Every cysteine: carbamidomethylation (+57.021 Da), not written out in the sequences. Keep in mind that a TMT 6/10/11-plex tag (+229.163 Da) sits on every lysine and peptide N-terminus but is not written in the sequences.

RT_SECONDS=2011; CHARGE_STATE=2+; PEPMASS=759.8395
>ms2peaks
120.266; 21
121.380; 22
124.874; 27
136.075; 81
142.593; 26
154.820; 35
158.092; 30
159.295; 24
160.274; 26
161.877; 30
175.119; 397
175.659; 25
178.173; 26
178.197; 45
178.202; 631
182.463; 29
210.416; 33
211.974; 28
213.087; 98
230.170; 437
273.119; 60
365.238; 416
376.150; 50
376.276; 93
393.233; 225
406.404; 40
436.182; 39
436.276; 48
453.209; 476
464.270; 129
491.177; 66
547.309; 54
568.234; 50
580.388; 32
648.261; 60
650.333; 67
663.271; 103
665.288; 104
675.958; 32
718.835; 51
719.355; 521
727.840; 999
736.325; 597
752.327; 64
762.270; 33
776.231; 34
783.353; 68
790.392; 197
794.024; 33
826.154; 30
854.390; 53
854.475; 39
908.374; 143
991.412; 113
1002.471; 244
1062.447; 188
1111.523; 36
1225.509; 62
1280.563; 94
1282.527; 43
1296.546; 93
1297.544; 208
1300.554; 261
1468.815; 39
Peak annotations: 136.075: Y immonium | 158.092: y1-NH3 | 175.119: y1 | 230.170: whole tag | 273.119: y2-NH3 | 365.238: a1 | 376.150: PDY internal | 393.233: b1 | 436.182: y3-NH3 | 436.276: a2 | 453.209: y3 | 464.270: b2 | 491.177: PDYD internal | 547.309: b3-CH4SO | 568.234: y4 | 648.261: y5-NH3 | 665.288: y5 | 719.355: b5-CH4SO | 727.840: prec-CH4SO(2+) | 736.325: y6 | 783.353: b5 | 790.392: b6-CH4SO | 854.390: b6 | 908.374: y8 | 991.412: y9-CH4SO | 1002.471: b8-CH4SO | 1062.447: y10-CH4SO | 1280.563: b10-CH4SO
Possible peptides:
- YAM(+15.99)GDAPDYDR - firm
Formula: C62[13C]4H96N15[15N]O23S
Calculated monoisotopic mass: 1517.6659 Da
Error: -1.0 ppm
Explained intensity: 70%
Backbone bonds with an ion: 8 of 10
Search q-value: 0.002
Observed mass: 1517.664 Da

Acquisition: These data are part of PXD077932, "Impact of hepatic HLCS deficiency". The origin of the sample is Mus musculus. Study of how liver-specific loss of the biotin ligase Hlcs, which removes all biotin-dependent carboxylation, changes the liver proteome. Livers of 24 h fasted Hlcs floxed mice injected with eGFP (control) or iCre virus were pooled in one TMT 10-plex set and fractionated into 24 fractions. Sample conditions: run type: fraction series; material: liver; genotype: Hlcs floxed; time: 24 h fasted; tmt mix: eGFP-injected control and iCre-injected Hlcs liver knockout; fraction: 12. The proteins had been digested by trypsin. Mass spectrometer Orbitrap Fusion Lumos, fragmentation HCD.